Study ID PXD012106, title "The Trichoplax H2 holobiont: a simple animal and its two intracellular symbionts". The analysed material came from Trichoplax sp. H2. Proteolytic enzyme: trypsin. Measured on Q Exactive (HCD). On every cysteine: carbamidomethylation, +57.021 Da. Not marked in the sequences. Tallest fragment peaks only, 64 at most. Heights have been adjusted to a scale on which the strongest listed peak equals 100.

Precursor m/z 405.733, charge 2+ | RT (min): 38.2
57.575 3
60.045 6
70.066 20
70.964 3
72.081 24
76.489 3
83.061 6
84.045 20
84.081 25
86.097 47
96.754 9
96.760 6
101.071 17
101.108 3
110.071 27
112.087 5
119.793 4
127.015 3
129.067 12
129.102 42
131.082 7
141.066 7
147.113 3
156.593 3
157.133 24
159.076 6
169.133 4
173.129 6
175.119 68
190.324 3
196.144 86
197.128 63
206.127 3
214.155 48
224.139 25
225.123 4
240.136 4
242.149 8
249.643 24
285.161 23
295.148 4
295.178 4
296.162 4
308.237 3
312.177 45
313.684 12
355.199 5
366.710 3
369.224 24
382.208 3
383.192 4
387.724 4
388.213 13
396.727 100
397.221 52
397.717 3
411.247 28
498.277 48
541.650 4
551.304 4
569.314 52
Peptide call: QLASVHR 99%
Chemical formula: C34H59N13O10
Explained intensity: 63%
Source protein: Ribosomal protein L15 (TRIADDRAFT_63178, B3RL34)
Location: 32-38
Measured neutral mass: 809.451 Da
Stretches of unproven order: Q1-L2
Explained peaks:
60.045 imm S
72.081 imm V
84.045 imm Q-NH3
86.097 imm L/I
101.071 a1
110.071 imm H
112.087 imm R-NH3
131.082 int AS-CO
141.066 int AS-H2O
159.076 int AS
175.119 y1
214.155 a2
224.139 b2-H2O
225.123 b2-NH3
242.149 b2
249.643 y4^2
285.161 y5^2
295.148 y2-NH3
295.178 b3-H2O
296.162 b3-NH3
312.177 y2
382.208 b4-H2O
383.192 b4-NH3
396.727 precursor-H2O^2
397.221 precursor-NH3^2
411.247 y3
498.277 y4
551.304 y5-H2O
569.314 y5